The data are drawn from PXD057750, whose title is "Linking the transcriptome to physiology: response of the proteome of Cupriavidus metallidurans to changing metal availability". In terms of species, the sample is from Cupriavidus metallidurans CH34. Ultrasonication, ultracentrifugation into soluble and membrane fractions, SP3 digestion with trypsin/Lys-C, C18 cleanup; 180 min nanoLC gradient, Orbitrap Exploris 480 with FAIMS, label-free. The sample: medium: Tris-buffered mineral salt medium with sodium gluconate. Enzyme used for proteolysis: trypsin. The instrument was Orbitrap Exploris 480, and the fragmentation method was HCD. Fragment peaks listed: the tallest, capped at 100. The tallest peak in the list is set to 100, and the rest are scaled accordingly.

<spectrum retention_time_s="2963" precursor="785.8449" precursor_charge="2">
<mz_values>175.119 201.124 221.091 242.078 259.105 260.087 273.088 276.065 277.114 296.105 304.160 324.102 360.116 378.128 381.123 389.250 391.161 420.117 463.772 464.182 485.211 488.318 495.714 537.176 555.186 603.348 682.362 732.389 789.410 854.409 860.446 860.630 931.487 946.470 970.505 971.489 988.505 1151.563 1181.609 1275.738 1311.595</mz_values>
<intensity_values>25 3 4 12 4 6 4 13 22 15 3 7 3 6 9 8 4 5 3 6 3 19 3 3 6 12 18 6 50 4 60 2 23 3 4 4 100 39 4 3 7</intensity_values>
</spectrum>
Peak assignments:
y(1): 175.12
y(3): 389.25
y(4): 488.32
y(5): 603.35
y(6): 732.39
y(7): 789.41
y(8): 860.45
y(9): 931.49
y(10): 988.51
y(11): 1151.56
y(12): 1311.60
b(3): 260.09
b(4): 420.12
b(3)-18: 242.08
internal-VT: 201.12
internal-YG: 221.09
internal-DC[Carbamidomethyl]: 276.07
internal-C[Carbamidomethyl]Y-28: 296.11
internal-C[Carbamidomethyl]Y: 324.10
internal-C[Carbamidomethyl]YG: 381.12
Suggested sequence: GSDC[Carbamidomethyl]YGAAGEDVTLR (confidence 99%)
Elemental formula: C63H99N19O26S
Theoretical neutral mass: 1569.6729 Da
Intensity explained: 79%
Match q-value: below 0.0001
Taxon: Cupriavidus metallidurans